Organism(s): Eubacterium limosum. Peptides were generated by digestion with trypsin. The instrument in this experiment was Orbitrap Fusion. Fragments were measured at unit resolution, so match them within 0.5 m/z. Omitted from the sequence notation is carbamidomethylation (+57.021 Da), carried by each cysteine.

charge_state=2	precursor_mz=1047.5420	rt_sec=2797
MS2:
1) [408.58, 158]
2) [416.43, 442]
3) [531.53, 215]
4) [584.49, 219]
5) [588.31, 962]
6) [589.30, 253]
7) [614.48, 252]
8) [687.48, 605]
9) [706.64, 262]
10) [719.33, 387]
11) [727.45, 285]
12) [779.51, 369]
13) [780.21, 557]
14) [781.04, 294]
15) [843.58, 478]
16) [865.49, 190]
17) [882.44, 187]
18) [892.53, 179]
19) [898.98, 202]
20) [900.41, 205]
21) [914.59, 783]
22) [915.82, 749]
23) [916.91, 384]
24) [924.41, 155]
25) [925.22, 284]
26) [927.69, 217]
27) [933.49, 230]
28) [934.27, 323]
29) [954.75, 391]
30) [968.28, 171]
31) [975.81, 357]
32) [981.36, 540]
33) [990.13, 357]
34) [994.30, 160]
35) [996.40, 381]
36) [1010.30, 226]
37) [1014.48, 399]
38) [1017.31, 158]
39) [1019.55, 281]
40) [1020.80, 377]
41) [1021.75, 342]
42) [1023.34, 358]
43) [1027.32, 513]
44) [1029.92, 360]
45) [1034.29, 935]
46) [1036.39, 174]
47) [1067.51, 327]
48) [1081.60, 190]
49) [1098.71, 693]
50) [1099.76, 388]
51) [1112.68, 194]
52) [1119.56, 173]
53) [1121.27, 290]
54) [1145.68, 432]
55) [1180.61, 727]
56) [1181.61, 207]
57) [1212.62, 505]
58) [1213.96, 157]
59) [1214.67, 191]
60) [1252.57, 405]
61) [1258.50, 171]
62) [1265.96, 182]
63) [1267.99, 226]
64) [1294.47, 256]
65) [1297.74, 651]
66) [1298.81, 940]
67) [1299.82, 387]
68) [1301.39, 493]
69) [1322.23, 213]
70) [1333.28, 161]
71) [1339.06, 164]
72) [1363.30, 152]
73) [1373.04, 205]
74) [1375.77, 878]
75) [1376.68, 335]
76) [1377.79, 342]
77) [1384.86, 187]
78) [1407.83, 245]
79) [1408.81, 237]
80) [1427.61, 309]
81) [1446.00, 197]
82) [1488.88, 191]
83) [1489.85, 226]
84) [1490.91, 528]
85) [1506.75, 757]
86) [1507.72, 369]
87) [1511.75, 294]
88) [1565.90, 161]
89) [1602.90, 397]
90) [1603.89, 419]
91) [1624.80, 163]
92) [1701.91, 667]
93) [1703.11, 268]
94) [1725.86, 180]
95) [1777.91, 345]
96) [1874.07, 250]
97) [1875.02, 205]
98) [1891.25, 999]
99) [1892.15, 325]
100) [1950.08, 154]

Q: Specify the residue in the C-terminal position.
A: Residue: lysine (K).

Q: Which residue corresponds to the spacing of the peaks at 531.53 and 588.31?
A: Gap of 56.78 observed, consistent with residue mass 57.02 for glycine (G).

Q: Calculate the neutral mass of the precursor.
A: It is 2093.069 Da, since (m/z − 1.00728) × 2 gives that value.

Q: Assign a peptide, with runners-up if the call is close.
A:
- VFDDEIYNALNLVGDVLGK 0.99

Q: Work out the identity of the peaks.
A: 588.31 [y6+] | 1375.77 [y13+] | 914.59 [y9+] | 1506.75 [b13+] | 1180.61 [b10+] | 1098.71 [y11+] | 687.48 [y7+] | 1212.62 [y12+] | 416.43 [y4+] | 1099.76 [y11+ isotope] | 719.33 [b6+] | 996.40 [b8+] | 1507.72 [b13+ isotope] | 1777.91 [b16+] | 1376.68 [y13+ isotope] | 1067.51 [b9+] | 1294.47 [b11+] | 589.30 [y6+ isotope] | 1874.07 [b17-NH3+] | 1407.83 [b12+] | 1408.81 [b12+ isotope] | 1489.85 [b13-NH3+] | 531.53 [y5+] | 1181.61 [b10+ isotope] | 1875.02 [b17-NH3+ isotope] | 1488.88 [y14+] | 1081.60 [y11-NH3+] | 882.44 [b7+]

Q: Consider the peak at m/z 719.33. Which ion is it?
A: m/z: 719.33 | Ion: b6+ | Description: the first 6 residues (VFDDEI), charge 1+

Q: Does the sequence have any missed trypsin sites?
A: None present.

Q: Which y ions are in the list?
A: y4, y5, y6, y7, y9, y11, y12, y13 and y14.